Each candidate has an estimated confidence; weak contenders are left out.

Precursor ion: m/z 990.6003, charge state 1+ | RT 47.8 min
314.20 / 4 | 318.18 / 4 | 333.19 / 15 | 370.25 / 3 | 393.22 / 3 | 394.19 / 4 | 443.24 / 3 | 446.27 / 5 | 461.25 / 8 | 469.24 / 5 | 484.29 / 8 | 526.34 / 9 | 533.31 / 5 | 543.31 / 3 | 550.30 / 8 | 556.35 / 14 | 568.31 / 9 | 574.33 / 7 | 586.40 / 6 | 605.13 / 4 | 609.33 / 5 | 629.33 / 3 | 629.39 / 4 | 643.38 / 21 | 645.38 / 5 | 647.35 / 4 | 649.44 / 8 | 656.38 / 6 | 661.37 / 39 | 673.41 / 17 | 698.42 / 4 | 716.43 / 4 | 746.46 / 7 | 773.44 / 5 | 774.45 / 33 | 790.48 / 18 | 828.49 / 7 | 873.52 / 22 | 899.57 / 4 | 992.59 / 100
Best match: SIFGKQLVV 99%
Modifications: none
Calculated monoisotopic mass: 989.5910 Da
Error: +2.1 ppm
Share of listed intensity explained: 37%
Bonds covered: 6 of 8
Protein: Transmembrane protein 41A (TMEM41A, Q96HV5)
Residues: 124-132
Organism: Homo sapiens
Fragment matches:
- internal-IFG, 318.18
- internal-FGK, 333.19
- internal-KQL, 370.25
- internal-IFGK, 446.27
- internal-FGKQ, 461.25
- b5, 533.31
- y5, 586.40
- b6, 661.37
- a7, 746.46
- b7, 774.45
- y7, 790.48
- b8, 873.52

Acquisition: Species sampled: Homo sapiens. The sample: material: pancreatic islets; clinical group: non-diabetic donor; treatment: none (untreated); extract: HLA class I-bound peptides (W6/32 immunoprecipitation). Enzyme field: none; sample not digested. Measured on timsTOF SCP.